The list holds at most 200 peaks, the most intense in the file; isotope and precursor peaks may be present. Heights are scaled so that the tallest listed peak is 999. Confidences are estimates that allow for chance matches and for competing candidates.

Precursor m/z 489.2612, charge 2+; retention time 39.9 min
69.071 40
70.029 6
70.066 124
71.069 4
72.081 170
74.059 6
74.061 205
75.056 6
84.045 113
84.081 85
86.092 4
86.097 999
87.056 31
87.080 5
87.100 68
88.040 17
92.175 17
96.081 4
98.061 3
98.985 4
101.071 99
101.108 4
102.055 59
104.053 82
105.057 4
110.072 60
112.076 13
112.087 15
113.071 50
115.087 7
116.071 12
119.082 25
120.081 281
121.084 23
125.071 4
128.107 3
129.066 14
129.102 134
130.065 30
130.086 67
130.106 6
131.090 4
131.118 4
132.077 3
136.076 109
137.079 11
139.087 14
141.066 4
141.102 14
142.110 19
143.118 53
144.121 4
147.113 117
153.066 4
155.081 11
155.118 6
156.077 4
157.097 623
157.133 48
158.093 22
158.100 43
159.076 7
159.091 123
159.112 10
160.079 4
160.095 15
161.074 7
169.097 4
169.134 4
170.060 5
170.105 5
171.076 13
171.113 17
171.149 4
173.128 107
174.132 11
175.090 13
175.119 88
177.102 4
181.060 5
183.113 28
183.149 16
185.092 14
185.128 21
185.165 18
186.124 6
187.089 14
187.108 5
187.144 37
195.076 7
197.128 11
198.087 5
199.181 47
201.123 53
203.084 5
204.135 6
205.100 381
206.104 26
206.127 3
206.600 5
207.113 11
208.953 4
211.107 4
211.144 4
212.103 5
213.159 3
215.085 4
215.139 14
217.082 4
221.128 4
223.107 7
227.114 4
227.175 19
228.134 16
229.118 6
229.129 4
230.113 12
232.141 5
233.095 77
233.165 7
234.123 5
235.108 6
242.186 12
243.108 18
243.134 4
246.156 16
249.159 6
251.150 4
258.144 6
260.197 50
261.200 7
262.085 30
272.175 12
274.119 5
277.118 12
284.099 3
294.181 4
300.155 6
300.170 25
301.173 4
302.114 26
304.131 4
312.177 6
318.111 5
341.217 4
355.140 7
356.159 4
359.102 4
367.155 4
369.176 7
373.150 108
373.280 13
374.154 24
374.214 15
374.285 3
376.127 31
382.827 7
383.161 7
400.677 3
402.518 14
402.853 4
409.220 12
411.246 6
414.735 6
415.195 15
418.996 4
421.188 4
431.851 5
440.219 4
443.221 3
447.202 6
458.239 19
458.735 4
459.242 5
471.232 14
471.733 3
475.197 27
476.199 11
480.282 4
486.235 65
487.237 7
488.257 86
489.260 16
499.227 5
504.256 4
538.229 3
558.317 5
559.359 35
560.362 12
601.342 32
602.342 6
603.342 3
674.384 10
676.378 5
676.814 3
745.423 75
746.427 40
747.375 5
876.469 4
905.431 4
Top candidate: TMADWLIK 99%
Mass error: +2.7 ppm
Intensity explained: 45%
Cleavages seen: 7 of 7
Assigned peaks: 147.113 [y1+], 260.197 [y2+], 373.280 [y3+], 559.359 [y4+], 674.384 [y5+], 745.423 [y6+], 876.469 [y7+], 233.095 [b2+], 304.131 [b3+], 129.102 [y1-H2O+], 130.086 [y1-NH3+], 242.186 [y2-H2O+], 215.085 [b2-H2O+], 74.061 [a1+], 205.100 [a2+], 489.260 [precursor++], 318.111 [internal MAD], 373.150 [internal ADW], 415.195 [internal DWL], 486.235 [internal ADWL], 84.081 [K-NH3 immonium], 86.097 [L/I immonium], 88.040 [D immonium], 101.108 [K immonium], 104.053 [M immonium], 159.091 [W immonium], 87.100 [L/I immonium isotope], 105.057 [M immonium isotope], 130.106 [y1-H2O+ isotope], 131.090 [y1-NH3+ isotope], 160.095 [W immonium isotope], 206.104 [a2+ isotope], 261.200 [y2+ isotope], 374.154 [internal ADW isotope], 374.285 [y3+ isotope], 487.237 [internal ADWL isotope], 560.362 [y4+ isotope], 746.427 [y6+ isotope]
Likely co-fragmented peptide: M[Oxidation]NNVFEIINQAR, charge 3, m/z 488.91; its peaks: 175.119 [y1+], 246.156 [y2+], 262.085 [b2+], 374.214 [y3+], 376.127 [b3+], 475.197 [b4+], 488.257 [y4+], 601.342 [y5+]

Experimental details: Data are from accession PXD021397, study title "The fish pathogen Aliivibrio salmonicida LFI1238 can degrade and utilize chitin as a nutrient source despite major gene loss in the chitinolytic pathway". Derived from Aliivibrio salmonicida LFI1238. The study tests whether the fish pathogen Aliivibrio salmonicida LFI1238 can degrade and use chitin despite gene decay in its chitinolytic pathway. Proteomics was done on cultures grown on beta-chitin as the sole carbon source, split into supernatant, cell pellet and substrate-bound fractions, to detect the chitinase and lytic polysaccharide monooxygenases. Cultures in minimal medium with 1% beta-chitin harvested at mid-exponential phase; supernatant, pellet and chitin-bound fractions; BugBuster lysis, TCA precipitation, short SDS-gel cleanup, in-gel trypsin digestion, C18 ZipTip; label-free LC-MS/MS on Q Exactive. The sample: strain: LFI1238; medium: minimal medium with 1% beta-chitin as sole carbon source; time: mid-exponential phase. For digestion, trypsin was used. MS/MS on Q Exactive, fragmentation by HCD.